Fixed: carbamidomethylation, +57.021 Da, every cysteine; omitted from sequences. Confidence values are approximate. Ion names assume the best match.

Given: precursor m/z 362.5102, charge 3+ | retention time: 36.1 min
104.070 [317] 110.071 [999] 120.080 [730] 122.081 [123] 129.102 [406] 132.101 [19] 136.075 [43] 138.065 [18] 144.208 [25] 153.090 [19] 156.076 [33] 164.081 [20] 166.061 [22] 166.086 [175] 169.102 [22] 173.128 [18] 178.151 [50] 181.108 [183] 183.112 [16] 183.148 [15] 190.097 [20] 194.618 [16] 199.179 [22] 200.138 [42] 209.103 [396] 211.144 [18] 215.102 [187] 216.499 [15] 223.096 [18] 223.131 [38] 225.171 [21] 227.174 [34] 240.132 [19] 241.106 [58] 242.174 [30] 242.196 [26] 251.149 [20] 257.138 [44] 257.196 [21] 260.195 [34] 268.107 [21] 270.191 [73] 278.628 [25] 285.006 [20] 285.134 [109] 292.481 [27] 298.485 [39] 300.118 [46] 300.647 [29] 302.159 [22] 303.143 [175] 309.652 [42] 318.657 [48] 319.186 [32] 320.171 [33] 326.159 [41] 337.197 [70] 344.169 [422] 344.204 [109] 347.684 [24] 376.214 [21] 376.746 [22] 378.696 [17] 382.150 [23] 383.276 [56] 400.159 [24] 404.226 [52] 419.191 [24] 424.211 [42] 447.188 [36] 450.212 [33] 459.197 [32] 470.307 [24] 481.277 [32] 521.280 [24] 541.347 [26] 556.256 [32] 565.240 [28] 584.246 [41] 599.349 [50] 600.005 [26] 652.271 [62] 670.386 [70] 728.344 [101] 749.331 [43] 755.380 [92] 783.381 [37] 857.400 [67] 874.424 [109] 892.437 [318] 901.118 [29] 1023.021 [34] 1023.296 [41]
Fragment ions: y1 (166.09); y2 (303.14); y3 (450.21); y4 (565.24); y5 (652.27); y6 (749.33); b2 (209.10); b3 (337.20); b3 2+ (169.10); b5 (521.28); b6 2+ (318.66); b7 (783.38); y2-H2O (285.13); b3-H2O (319.19); b3-NH3 (320.17); b6-H2O 2+ (309.65); a2 (181.11); a7 (755.38); int. AK (200.14); int. PSD (300.12); int. DFH (400.16); int. PSDF (447.19); int. PSDFH (584.25); immonium H (110.07); immonium F (120.08)
Candidate peptides:
* HAKPSDFHF (99%)
Theoretical neutral mass: 1084.5090 Da
Explained intensity: 48%
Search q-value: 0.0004
Protein: Serine/threonine-protein kinase Sgk1 (SGK1, O00141)
Location: 92-100
Precursor neutral mass: 1084.509 Da

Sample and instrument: Experimental condition: organism: Homo sapiens infected with Mycobacterium bovis BCG; strain: THP-1; material: macrophage-like cells (PMA-differentiated); treatment: infection with BCG-GFP; extract: HLA class I-bound peptides (W6/32 immunoprecipitation); fraction: pooled odd HPLC fractions. Keep in mind that nobody digested this sample with a protease before measuring it. Measured on Orbitrap Fusion Lumos.